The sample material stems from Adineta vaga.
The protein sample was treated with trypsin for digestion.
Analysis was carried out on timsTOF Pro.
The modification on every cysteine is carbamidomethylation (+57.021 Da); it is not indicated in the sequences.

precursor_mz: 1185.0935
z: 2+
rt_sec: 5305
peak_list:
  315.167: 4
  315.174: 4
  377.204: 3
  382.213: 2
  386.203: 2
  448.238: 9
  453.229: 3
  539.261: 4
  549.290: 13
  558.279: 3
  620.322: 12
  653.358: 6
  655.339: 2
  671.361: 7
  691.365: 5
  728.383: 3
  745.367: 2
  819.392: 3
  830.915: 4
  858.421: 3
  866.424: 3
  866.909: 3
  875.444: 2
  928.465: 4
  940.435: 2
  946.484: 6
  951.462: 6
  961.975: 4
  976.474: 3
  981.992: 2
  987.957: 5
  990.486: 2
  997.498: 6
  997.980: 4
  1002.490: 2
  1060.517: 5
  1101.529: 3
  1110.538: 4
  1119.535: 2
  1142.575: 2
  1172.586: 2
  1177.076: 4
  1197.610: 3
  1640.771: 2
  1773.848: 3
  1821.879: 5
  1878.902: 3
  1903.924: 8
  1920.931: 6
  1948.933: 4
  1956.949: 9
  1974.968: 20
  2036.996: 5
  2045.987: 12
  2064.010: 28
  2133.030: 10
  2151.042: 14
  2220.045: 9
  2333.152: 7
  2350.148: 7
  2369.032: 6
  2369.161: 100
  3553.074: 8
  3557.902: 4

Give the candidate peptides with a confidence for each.
- ELLDSLGEAMIHNPSAAATAASSI (99%)

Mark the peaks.
315.17 = int AAAT, 377.20 = y_4, 448.24 = y_5, 453.23 = b_4-H2O, 549.29 = y_6, 558.28 = b_5, 620.32 = y_7, 653.36 = b_6-H2O, 671.36 = b_6, 691.37 = y_8, 728.38 = b_7, 830.92 = b_16-H2O^2, 866.42 = b_17-H2O^2, 866.91 = b_17-NH3^2, 928.47 = b_9, 946.48 = y_11, 1060.52 = y_12, 1110.54 = b_23-H2O^2, 1119.54 = b_23^2, 1172.59 = b_11, 1903.92 = b_19-H2O, 1974.97 = b_20-H2O, 2045.99 = b_21-H2O, 2064.01 = b_21, 2133.03 = b_22-H2O, 2151.04 = b_22, 2220.05 = b_23-H2O, 2369.16 = precursor

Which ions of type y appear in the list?
y4, y5, y6, y7, y8, y11 and y12.

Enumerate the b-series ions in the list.
b5, b6, b7, b9, b11, b21, b22 and b23.

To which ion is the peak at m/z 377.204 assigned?
m/z: 377.204 | Ion: y_4 | Description: the last 4 residues (ASSI), charge 1+